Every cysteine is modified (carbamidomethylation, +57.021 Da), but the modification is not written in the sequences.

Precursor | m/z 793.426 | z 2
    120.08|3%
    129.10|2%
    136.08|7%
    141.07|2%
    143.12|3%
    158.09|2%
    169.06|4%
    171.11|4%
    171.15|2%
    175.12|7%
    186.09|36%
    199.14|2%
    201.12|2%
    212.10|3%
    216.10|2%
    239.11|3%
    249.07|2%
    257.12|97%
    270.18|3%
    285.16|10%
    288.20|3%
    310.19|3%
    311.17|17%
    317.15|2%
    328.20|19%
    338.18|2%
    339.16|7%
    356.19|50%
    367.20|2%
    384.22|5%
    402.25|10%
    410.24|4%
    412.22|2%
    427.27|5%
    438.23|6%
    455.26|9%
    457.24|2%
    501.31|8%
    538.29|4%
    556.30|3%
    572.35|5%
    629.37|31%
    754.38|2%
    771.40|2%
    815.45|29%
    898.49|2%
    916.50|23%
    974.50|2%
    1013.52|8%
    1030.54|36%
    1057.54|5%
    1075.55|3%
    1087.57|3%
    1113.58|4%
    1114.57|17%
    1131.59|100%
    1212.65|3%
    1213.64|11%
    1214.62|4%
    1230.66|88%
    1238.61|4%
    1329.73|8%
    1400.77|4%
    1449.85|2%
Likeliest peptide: ANAVVTNTWGAVNLR
Certainty: 0.99
Modified residues: none
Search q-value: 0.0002
Measured neutral mass: 1584.837 Da
Stretches of unproven order: A1-N2
Marked peaks:
m/z 175.12: y1+ +R
m/z 288.20: y2+ +L
m/z 402.25: y3+ +N
m/z 501.31: y4+ +V
m/z 572.35: y5+ +A
m/z 629.37: y6+ +G
m/z 815.45: y7+ +W
m/z 916.50: y8+ +T
m/z 1030.54: y9+ +N
m/z 1131.59: y10+ +T
m/z 1230.66: y11+ +V
m/z 1329.73: y12+ +V
m/z 1400.77: y13+ +A
m/z 186.09: b2+ +AN
m/z 257.12: b3+ +A
m/z 356.19: b4+ +V
m/z 455.26: b5+ +V
m/z 556.30: b6+ +T
m/z 771.40: b8+ +NT
m/z 898.49: y8-H2O+
m/z 1013.52: y9-NH3+
m/z 1113.58: y10-H2O+
m/z 1114.57: y10-NH3+
m/z 1212.65: y11-H2O+
m/z 1213.64: y11-NH3+
m/z 169.06: b2-NH3+
m/z 239.11: b3-H2O+
m/z 338.18: b4-H2O+
m/z 339.16: b4-NH3+
m/z 438.23: b5-NH3+
m/z 754.38: b8-NH3+
m/z 158.09: a2+
m/z 328.20: a4+
m/z 427.27: a5+
m/z 143.12: internal AV-CO
m/z 171.11: internal AV
m/z 171.15: internal VV-CO
m/z 199.14: internal VV
m/z 201.12: internal VT
m/z 216.10: internal TN
m/z 270.18: internal AVV
m/z 285.16: internal NAV
m/z 317.15: internal TNT
m/z 384.22: internal NAVV

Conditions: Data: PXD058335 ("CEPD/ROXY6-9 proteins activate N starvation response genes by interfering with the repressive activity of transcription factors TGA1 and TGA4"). Sample from Arabidopsis thaliana. Experimental condition: strain: Col-0; material: root; treatment: biotin 150 µM, 1 h; extract: streptavidin pull-down of biotinylated proteins. The sample was digested using trypsin. Instrument of acquisition: Q Exactive HF. The peak lists were processed by MaxQuant, which moves fragments of known charge to their 1+ m/z.